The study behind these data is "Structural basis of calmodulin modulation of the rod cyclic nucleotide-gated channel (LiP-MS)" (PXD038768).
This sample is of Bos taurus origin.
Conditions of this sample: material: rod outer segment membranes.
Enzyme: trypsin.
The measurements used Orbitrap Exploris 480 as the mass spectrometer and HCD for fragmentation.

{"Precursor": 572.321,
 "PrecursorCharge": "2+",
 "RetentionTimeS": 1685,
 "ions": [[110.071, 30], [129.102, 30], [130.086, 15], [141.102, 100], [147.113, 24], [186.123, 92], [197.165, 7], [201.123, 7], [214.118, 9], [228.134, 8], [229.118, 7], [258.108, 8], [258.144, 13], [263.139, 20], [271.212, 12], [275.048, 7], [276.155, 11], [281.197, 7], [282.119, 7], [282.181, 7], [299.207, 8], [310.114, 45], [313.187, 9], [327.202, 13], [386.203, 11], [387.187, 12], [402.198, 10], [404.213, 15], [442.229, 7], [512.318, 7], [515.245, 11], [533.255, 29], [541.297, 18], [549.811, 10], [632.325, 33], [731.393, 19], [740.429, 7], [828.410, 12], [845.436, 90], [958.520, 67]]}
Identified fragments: 147.113: y_1+ | 276.155: y_2+ | 404.213: y_3+ | 533.255: y_4+ | 632.325: y_5+ | 731.393: y_6+ | 845.436: y_7+ | 958.520: y_8+ | 186.123: b_1+ | 299.207: b_2+ | 512.318: b_4+ | 740.429: b_6+ | 129.102: y_1-H2O+ | 130.086: y_1-NH3+ | 258.144: y_2-H2O+ | 386.203: y_3-H2O+ | 387.187: y_3-NH3+ | 515.245: y_4-H2O+ | 828.410: y_7-NH3+ | 281.197: b_2-H2O+ | 282.181: b_2-NH3+ | 271.212: a_2+ | 201.123: int(VE-CO) | 214.118: int(NV) | 228.134: int(LN) | 229.118: int(VE) | 258.108: int(EQ) | 313.187: int(NVV) | 327.202: int(LNV) | 442.229: int(NVVE)
Sequence: [Carbamidomethyl]-KLNVVEQEK
Probability: 85%
Next best: other, 15%
PTMs: carbamidomethylation on the N-terminus
Calculated mass: 1142.6295 Da
Explained intensity: 70%
Cleavages seen: 8 of 8
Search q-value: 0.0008
Protein's organism: Bos taurus
Precursor neutral mass: 1142.627 Da